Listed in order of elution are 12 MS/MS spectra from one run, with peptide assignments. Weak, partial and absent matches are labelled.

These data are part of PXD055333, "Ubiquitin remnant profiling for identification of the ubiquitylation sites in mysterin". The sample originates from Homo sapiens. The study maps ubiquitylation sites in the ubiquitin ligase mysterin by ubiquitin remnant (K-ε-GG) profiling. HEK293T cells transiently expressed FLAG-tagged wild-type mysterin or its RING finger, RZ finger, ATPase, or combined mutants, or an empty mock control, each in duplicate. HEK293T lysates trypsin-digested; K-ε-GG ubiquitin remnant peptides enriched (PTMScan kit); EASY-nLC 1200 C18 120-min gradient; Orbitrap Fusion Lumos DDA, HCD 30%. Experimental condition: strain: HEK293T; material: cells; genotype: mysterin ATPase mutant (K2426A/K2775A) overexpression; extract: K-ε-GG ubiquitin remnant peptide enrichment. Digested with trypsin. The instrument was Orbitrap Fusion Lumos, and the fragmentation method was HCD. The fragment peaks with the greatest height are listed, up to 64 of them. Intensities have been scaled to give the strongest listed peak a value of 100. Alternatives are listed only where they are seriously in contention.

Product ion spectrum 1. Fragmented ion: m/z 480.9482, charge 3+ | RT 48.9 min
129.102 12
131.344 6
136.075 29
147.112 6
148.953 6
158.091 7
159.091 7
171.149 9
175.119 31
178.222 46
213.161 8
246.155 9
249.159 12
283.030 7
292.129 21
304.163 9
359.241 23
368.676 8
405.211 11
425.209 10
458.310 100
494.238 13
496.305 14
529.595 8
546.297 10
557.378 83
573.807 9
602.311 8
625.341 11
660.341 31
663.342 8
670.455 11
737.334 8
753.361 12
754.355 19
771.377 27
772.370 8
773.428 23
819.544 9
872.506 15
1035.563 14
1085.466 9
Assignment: QK[GG]ASQNLVVLAR
Reliability: very high
Error: +1.3 ppm
Bond coverage: 6 of 11
Source protein: Protein unc-45 homolog A (UNC45A, Q9H3U1)
Protein positions: 172-183
Stretches of unproven order: Q1-N6
Annotation:
- 158.091: y1-NH3
- 175.119: y1
- 213.161: int LV
- 246.155: y2
- 359.241: y3
- 425.209: b3-NH3
- 458.310: y4
- 557.378: y5
- 625.341: b11-NH3++
- 670.455: y6
- 753.361: b6-H2O
- 754.355: b6-NH3
- 771.377: b6

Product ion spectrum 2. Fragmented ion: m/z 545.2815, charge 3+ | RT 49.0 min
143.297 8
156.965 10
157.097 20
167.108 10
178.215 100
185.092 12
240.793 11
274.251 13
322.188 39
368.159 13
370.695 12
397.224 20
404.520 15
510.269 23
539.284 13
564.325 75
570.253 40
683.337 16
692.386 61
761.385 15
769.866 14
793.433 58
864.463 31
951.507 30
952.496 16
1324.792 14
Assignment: SPEQQLSATQK[GG]FR
Reliability: very high
Error: +0.4 ppm
Bond coverage: 8 of 12
Source protein: Importin subunit alpha-5 (KPNA1, P52294)
Protein positions: 95-107
Stretches of unproven order: S1-P2, E3-Q5, F12-R13
Annotation:
- 157.097: a2
- 185.092: b2
- 322.188: y2
- 397.224: y5++
- 539.284: parent-H2O+++
- 564.325: y3
- 570.253: b5
- 683.337: b6
- 692.386: y4
- 793.433: y5
- 864.463: y6
- 951.507: y7

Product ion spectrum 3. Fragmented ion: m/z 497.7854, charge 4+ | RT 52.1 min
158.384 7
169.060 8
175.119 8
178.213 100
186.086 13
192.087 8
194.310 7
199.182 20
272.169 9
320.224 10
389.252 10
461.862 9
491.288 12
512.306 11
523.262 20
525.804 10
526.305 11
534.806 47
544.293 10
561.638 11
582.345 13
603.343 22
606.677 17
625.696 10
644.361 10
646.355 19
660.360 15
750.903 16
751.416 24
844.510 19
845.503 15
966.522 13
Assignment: LGLRPGIHHSLFGDVK[GG]K
Reliability: moderate
Close rivals: LGLRPGIHHSLFGDVKK[GG] - very low
Same sequence; the site is what is uncertain.
Source protein: Melanoma-associated antigen D2 (MAGED2, Q9UNF1)
Protein positions: 398-414
Annotation, assuming the first:
- 389.252: y2
- 491.288: b9++
- 525.804: b10-H2O++
- 526.305: b10-H2O++ isotope
- 534.806: b10++
- 582.345: b11-H2O++
- 603.343: y4
- 606.677: y15+++
- 660.360: y5
- 750.903: b14++
- 844.510: b8

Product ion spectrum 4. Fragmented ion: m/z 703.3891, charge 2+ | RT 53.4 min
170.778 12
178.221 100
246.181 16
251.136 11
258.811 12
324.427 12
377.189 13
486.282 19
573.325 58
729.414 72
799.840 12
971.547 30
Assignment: FSSLK[GG]GVPTEVK
Reliability: high
Error: +1.7 ppm
Bond coverage: 4 of 11
Source protein: HAUS augmin-like complex subunit 7 (HAUS7, Q99871)
Protein positions: 84-95
Stretches of unproven order: F1-L4, G6-V7, P8-E10, V11-K12
Annotation:
- 246.181: y2
- 486.282: y8++
- 573.325: y5
- 729.414: y7
- 971.547: y8

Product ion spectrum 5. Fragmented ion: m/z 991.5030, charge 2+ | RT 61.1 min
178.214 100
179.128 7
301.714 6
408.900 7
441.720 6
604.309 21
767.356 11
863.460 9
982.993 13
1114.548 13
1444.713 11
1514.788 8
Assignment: QEPIASK[GG]SFLYPGSSTR
Reliability: high
Error: +0.5 ppm
Bond coverage: 4 of 16
Source protein: Denticleless protein homolog (DTL, Q9NZJ0)
Protein positions: 254-270
Stretches of unproven order: Q1-I4, A5-K7, S8-L10, P12-R17
Annotation:
- 604.309: y6
- 767.356: y7
- 982.993: parent-NH3++
- 1114.548: y10
- 1514.788: y13

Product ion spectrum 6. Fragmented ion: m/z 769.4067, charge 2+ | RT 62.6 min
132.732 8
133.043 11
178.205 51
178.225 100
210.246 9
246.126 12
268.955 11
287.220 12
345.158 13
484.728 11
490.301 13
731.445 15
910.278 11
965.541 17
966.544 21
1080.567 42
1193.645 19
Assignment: IAC[Carbamidomethyl]LDFSLQK[GG]TK
Reliability: moderate
Close rivals: IAC[Carbamidomethyl]LDFSLQKTK[GG] - very low
Same sequence; the site is what is uncertain.
Source protein: T-complex protein 1 subunit alpha (TCP1, P17987)
Protein positions: 234-245
Annotation, assuming the first:
- 133.043: C(cam) immonium
- 345.158: b3
- 490.301: y3
- 731.445: y5
- 965.541: y7
- 1080.567: y8
- 1193.645: y9

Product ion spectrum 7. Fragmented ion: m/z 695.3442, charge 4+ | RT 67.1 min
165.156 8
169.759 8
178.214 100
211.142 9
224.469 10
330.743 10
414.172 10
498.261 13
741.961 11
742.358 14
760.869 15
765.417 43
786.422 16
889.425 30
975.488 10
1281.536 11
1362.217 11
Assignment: MK[GG]DVPGFLQQSQNSGPGQPAVWHR
Reliability: low
Annotation:
- 498.261: y3
- 742.358: b6
- 760.869: y14++
- 765.417: y6
- 889.425: b7

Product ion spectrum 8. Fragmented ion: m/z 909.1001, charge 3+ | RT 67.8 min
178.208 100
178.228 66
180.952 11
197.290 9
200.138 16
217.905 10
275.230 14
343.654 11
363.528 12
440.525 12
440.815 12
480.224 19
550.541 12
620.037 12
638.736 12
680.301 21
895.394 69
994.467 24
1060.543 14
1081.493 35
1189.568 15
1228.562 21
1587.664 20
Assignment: QVASLK[GG]AANAAENDFSVSQAEMSSR
Reliability: high
Error: +0.4 ppm
Bond coverage: 6 of 24
Source protein: ATP-binding cassette sub-family F member 1 (ABCF1, Q8NE71)
Protein positions: 270-294
Stretches of unproven order: Q1-D14, S18-Q19, A20-E21, M22-R25
Annotation:
- 200.138: a2
- 480.224: y4
- 680.301: y6
- 895.394: y8
- 994.467: y9
- 1081.493: y10
- 1228.562: y11

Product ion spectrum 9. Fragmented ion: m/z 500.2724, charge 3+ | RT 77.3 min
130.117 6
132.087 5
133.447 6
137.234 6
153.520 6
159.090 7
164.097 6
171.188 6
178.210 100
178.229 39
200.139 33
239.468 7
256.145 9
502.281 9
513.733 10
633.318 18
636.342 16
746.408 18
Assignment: NLPWK[GG]IMVMPR
Reliability: high
Error: +0.3 ppm
Bond coverage: 4 of 10
Source protein: Ubiquitin carboxyl-terminal hydrolase 7 (USP7, Q93009)
Protein positions: 94-104
Stretches of unproven order: N1-L2, P3-K5, V8-R11
Annotation:
- 159.090: W immonium
- 200.139: a2
- 502.281: y4
- 633.318: y5
- 636.342: y9++
- 746.408: y6

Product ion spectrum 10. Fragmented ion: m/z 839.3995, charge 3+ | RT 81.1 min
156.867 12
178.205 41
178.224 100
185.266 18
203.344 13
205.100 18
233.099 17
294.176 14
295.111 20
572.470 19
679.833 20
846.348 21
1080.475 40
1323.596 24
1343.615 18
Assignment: TMGVM[Oxidation]FTPLTVK[GG]YAYYDTER
Reliability: low
Close rivals: TM[Oxidation]GVMFTPLTVK[GG]YAYYDTER - very low
Same sequence; the site is what is uncertain.
Annotation, assuming the first:
- 205.100: a2
- 233.099: b2
- 846.348: y6
- 1080.475: y8

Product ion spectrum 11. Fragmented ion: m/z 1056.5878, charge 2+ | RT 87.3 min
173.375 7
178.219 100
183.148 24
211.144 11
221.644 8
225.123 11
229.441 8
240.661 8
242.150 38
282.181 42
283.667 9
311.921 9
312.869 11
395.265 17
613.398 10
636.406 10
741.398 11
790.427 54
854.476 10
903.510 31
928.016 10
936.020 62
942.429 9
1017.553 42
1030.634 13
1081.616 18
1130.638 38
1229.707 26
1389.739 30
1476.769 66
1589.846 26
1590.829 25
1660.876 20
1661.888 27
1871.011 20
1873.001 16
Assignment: LQPIALSC[Carbamidomethyl]VLNIGAC[Carbamidomethyl]K[GG]LK
Reliability: high
Close rivals: LQPIALSC[Carbamidomethyl]VLNIGAC[Carbamidomethyl]KLK[GG] - very low
Same sequence; the site is what is uncertain.
Error: +0.7 ppm
Bond coverage: 10 of 17
Source protein: Peptidyl-prolyl cis-trans isomerase D (PPID, Q08752)
Protein positions: 268-285
Stretches of unproven order: L1-Q2, P3-I4, G13-K18
Annotation, assuming the first:
- 183.148: int PI-CO
- 211.144: int PI
- 225.123: b2-NH3
- 242.150: b2
- 282.181: int PIA
- 395.265: int PIAL
- 636.406: b6
- 790.427: y6
- 903.510: y7
- 936.020: y16++
- 1017.553: y8
- 1130.638: y9
- 1229.707: y10
- 1389.739: y11
- 1476.769: y12
- 1589.846: y13
- 1660.876: y14
- 1661.888: y14 isotope
- 1871.011: y16

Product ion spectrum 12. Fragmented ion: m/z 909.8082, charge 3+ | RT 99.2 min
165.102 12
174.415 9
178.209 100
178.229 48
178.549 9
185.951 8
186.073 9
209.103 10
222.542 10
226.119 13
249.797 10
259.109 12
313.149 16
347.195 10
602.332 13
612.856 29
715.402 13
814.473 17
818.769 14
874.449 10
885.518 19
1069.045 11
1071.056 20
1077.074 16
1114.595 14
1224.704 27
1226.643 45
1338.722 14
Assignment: FQPQSPDFLDITNPK[GG]AVLENALR
Reliability: high
Error: -0.0 ppm
Bond coverage: 6 of 22
Source protein: Ubiquitin recognition factor in ER-associated degradation protein 1 (UFD1, Q92890)
Protein positions: 125-147
Stretches of unproven order: F1-Q2, P3-N13, P14-K15, E19-R23
Annotation:
- 259.109: b2-NH3
- 313.149: int PQS
- 602.332: y5
- 612.856: y10++
- 715.402: y6
- 814.473: y7
- 885.518: y8
- 1224.704: y10
- 1226.643: y21++